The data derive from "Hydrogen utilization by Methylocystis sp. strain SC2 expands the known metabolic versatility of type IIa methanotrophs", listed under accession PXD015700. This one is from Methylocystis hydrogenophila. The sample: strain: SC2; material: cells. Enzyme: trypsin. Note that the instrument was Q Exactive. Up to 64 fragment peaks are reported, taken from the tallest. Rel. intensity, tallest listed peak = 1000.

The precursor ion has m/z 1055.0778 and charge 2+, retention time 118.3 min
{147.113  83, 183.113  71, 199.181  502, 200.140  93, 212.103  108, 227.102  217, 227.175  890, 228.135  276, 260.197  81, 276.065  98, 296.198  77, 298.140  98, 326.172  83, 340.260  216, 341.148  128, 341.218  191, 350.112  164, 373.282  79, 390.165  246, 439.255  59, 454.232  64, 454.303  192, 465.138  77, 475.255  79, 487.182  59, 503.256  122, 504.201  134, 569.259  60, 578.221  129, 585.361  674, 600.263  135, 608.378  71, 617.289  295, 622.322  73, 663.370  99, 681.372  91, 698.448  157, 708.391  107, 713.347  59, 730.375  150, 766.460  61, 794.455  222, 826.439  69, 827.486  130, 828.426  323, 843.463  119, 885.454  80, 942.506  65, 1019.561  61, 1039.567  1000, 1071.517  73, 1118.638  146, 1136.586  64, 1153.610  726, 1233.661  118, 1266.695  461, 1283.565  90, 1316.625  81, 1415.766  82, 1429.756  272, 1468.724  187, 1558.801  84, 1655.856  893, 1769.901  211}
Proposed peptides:
  LLINPEYINPDELPDILK, probability 99%
Intensity explained: 76%
Cleavages seen: 15 of 17
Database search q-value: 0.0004
Precursor neutral mass: 2108.141 Da
Residues whose order the peaks leave open: P14-D15
Assignments:
1039.567: y_9
1655.856: y_14
227.175: b_2
1153.610: y_10
585.361: y_5
199.181: a_2
1266.695: y_11
828.426: y_14(2+)
617.289: int PEYIN
228.135: int IN
1429.756: y_12
390.165: int PEY
227.102: int PE
340.260: b_3
1769.901: y_15
454.303: b_4
341.218: int LIN
698.448: y_6
827.486: y_7
341.148: int NPE
843.463: b_7
212.103: int NP
663.370: b_6-17
200.140: int IN-28
1558.801: y_13
326.172: int LPD
147.113: y_1
260.197: y_2
885.454: y_15(2+)
373.282: y_3
826.439: b_7-17
942.506: y_8
454.232: int INPE
1136.586: y_10-17
439.255: int LPDI